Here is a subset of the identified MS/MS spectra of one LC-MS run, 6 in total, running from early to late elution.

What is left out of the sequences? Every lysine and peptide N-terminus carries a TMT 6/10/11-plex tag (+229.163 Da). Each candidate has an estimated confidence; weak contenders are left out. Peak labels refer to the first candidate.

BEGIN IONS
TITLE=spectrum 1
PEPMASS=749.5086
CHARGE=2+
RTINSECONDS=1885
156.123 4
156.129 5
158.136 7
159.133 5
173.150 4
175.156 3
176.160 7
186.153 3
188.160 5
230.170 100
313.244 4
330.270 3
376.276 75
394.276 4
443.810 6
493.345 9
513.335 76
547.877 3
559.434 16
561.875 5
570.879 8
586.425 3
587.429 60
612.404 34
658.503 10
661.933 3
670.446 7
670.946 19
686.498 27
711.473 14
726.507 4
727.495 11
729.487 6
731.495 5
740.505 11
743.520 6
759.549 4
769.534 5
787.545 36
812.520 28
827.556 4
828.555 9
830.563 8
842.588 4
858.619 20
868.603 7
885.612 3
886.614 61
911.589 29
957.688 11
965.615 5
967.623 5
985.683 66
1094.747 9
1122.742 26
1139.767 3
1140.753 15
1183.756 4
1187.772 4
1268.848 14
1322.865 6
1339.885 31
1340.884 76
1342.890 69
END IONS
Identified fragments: whole tag (230.170), y2 (513.335), y1 (376.276), b5 (985.683), b4 (886.614), b1 (587.429), b3 (787.545), y3 (612.404), y6 (911.589), y5 (812.520), b2 (686.498), b6 (1122.742), a4 (858.619), a1 (559.434), y4 (711.473), p-18(2+) (740.505), a5 (957.688), a2 (658.503), b5(2+) (493.345), a6 (1094.747), b4-18 (868.603), b4(2+) (443.810), b6(2+) (561.875), b3-18 (769.534), a3 (759.549)
Shortlist:
1) KVTVVHK (very strong)
Molecular formula: C61[13C]12H127N14[15N]3O15 | Theoretical neutral mass: 1497.0011 Da | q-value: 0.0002 | Protein: Probable isocitrate dehydrogenase [NAD] subunit alpha, mitochondrial (Idh3a, Q9VWH4) | Taxon: Drosophila melanogaster | Residues the ladder does not order: none

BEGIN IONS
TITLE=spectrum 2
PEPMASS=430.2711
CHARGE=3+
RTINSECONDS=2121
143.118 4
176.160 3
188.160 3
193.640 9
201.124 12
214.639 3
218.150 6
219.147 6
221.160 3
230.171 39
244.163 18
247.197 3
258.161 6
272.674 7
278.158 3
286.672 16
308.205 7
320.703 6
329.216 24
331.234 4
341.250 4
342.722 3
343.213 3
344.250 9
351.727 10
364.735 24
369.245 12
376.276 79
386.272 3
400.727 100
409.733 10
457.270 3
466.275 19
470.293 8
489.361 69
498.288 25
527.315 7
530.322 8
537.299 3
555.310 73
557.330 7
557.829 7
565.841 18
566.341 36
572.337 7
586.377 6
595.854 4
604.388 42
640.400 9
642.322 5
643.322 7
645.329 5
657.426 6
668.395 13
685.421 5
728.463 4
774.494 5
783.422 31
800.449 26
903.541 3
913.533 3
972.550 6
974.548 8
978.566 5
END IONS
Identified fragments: b5(2+) (400.727), y1 (376.276), b3-17 (555.310), y2 (489.361), y3 (604.388), whole tag (230.171), b5-17 (783.422), b5 (800.449), b2-17 (498.288), b3(2+) (286.672), b4-17 (668.395), b1(2+) (193.640), b3 (572.337), y3-18 (586.377), a4 (657.426), b2(2+) (258.161), y5 (774.494), b4 (685.421), b3-17(2+) (278.158), b1 (386.272), b6 (913.533), b6(2+) (457.270), b4(2+) (343.213), y6 (903.541)
Shortlist:
1) REGIDLK (very strong)
Molecular formula: C51[13C]8H103N13[15N]2O16 | Theoretical neutral mass: 1287.7916 Da | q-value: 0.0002 | Protein: DnaJ protein homolog 1 (DnaJ-1, Q24133) | Taxon: Drosophila melanogaster | Residues the ladder does not order: none

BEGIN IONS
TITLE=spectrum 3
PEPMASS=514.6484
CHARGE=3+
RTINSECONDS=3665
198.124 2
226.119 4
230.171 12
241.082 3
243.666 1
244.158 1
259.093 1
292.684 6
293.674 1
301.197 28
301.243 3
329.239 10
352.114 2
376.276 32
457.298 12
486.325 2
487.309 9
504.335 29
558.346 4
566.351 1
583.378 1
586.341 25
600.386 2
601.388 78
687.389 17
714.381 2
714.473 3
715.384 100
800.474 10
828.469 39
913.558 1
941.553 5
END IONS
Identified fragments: b4 (715.384), y3 (601.388), b5 (828.469), y1 (376.276), y2 (504.335), y3(2+) (301.197), b3 (586.341), a4 (687.389), whole tag (230.171), b2 (457.298), a5 (800.474), b1 (329.239), y2-17 (487.309), y3-17(2+) (292.684), b6 (941.553), a3 (558.346), int PQ (226.119), y4 (714.473), a1 (301.243), int EE-18 (241.082), y2-18 (486.325), int PQ-28 (198.124), int EE (259.093), y2-17(2+) (244.158), a6 (913.558), y3-18 (583.378)
Shortlist:
1) VQEEILPQK (very strong)
Molecular formula: C64[13C]8H122N14[15N]2O20 | Theoretical neutral mass: 1540.9230 Da | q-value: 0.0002 | Protein: Titin (sls, Q9I7U4) | Taxon: Drosophila melanogaster | Residues the ladder does not order: none

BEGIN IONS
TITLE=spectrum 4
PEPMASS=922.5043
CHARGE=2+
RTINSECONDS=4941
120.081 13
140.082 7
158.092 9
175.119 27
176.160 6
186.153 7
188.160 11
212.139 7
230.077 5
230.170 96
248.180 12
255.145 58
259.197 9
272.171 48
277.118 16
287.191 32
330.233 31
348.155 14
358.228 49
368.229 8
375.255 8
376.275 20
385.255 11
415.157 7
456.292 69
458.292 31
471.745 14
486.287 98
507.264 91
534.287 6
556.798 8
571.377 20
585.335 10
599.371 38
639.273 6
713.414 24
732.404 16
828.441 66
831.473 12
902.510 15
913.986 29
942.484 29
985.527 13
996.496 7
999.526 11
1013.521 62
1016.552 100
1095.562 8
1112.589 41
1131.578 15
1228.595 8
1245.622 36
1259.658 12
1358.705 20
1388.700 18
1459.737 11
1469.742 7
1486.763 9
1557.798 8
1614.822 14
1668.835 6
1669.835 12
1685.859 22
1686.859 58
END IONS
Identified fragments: y9 (1016.552), b3 (486.287), whole tag (230.170), y4 (456.292), b6 (828.441), b8 (1013.521), y2-17 (255.145), b2 (358.228), y2 (272.171), b9 (1112.589), b4 (599.371), y11 (1245.622), b1 (287.191), a2 (330.233), a3 (458.292), p-17(2+) (913.986), b7 (942.484), y1 (175.119), b5 (713.414), a4 (571.377), y12 (1358.705), b11 (1388.700), int FE (277.118), y6 (732.404), y8 (902.510), y10 (1131.578), int FEA (348.155), imm F (120.081), a8 (985.527), b10 (1259.658), y7 (831.473), y9-17 (999.526), y3 (385.255), b12 (1459.737), y5 (585.335), a1 (259.197), y1-17 (158.092), y13 (1486.763), y14 (1557.798), y3-17 (368.229), y11-17 (1228.595), b9-17 (1095.562), y13-17 (1469.742), int NDNA (415.157), b8-17 (996.496), int ND (230.077)
Shortlist:
1) GAQINDNAVFEALPR (strong)
Molecular formula: C78[13C]4H131N22[15N]O25 | Theoretical neutral mass: 1842.9791 Da | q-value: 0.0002 | Protein: Cysteine--tRNA ligase, cytoplasmic (CysRS, Q7KN90) | Taxon: Drosophila melanogaster | Residues the ladder does not order: none

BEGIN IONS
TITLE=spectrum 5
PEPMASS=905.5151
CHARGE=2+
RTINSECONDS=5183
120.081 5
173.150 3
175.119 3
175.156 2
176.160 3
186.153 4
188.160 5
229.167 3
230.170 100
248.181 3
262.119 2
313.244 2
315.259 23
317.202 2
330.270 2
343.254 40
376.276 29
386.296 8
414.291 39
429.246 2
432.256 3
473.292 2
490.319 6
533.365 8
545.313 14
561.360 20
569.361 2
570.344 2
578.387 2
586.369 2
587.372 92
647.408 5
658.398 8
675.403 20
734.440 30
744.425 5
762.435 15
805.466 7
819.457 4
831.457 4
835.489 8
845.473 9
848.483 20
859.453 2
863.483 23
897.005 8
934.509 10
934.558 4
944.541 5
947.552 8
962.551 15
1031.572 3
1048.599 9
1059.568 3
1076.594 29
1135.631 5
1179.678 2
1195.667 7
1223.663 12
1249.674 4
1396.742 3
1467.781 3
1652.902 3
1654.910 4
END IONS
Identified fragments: whole tag (230.170), y3 (587.372), b1 (343.254), b2 (414.291), y4 (734.440), y1 (376.276), b8 (1076.594), a1 (315.259), b6 (863.483), b4 (675.403), y5 (848.483), b3 (561.360), b7 (962.551), b5 (762.435), b9 (1223.663), y7 (1048.599), b6-18 (845.473), p-17(2+) (897.005), a3 (533.365), a2 (386.296), y6 (947.552), a6 (835.489), a9 (1195.667), y2 (490.319), y8 (1135.631), b7-18 (944.541), a4 (647.408), b5-18 (744.425), imm F (120.081), y9 (1249.674), a7 (934.558), y5-17 (831.457), b8-17 (1059.568), y7-17 (1031.572), y11 (1467.781), y10 (1396.742), y3-17 (570.344), y3-18 (569.361), y2-17 (473.292), int FN (262.119)
Shortlist:
1) LAFNSTVNFPNK (very strong)
Molecular formula: C78[13C]8H134N18[15N]2O22 | Theoretical neutral mass: 1809.0191 Da | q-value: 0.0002 | Protein: Mitochondrial-processing peptidase subunit alpha (Mppa, Q7K3W2) | Taxon: Drosophila melanogaster | Residues the ladder does not order: none

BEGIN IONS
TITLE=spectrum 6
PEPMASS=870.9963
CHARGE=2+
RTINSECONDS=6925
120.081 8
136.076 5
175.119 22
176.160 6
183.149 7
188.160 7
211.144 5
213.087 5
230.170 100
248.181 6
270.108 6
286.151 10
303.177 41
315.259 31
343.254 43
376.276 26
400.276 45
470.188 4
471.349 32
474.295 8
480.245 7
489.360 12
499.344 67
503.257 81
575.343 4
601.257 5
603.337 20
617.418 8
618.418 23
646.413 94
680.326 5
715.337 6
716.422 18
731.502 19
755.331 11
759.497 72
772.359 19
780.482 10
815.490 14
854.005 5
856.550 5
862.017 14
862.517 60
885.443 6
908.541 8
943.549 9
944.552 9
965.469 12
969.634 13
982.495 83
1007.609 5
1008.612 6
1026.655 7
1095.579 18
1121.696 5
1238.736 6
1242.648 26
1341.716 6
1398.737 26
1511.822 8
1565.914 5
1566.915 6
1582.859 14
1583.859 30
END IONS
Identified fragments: whole tag (230.170), b4 (646.413), y9 (982.495), y4 (503.257), b5 (759.497), b3 (499.344), b2 (400.276), b1 (343.254), y2 (303.177), a3 (471.349), a1 (315.259), y13 (1398.737), y11 (1242.648), a4 (618.418), y1 (175.119), y7 (772.359), a5 (731.502), y10 (1095.579), b7 (969.634), y9-17 (965.469), y7-17 (755.331), y2-17 (286.151), imm F (120.081), int PIGPD (480.245), b8 (1026.655), int LP-28 (183.149), y6 (715.337), int GPD (270.108), b10 (1238.736), y12 (1341.716), y8 (885.443), b6 (856.550), int PD (213.087), y5-17 (601.257), int LP (211.144)
Shortlist:
1) LGVFLPIGPDAEQR (very strong)
Molecular formula: C77[13C]4H130N19[15N]O22 | Theoretical neutral mass: 1739.9773 Da | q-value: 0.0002 | Protein: Retinol-binding protein pinta (pinta, Q9VD09) | Taxon: Drosophila melanogaster | Residues the ladder does not order: P9-D10, A11-E12

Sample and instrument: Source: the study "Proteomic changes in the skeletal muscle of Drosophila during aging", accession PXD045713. Organism of origin: Drosophila melanogaster. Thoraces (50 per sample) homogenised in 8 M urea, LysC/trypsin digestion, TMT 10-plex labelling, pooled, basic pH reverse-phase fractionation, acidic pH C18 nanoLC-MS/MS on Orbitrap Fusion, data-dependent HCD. Recorded for this sample: run type: fraction series; strain: w1118; material: thorax (skeletal muscle), male; mixed conditions: age 1 week and 8 weeks; fraction: 14. Protease: trypsin. Recorded with HCD fragmentation (instrument: Orbitrap Fusion).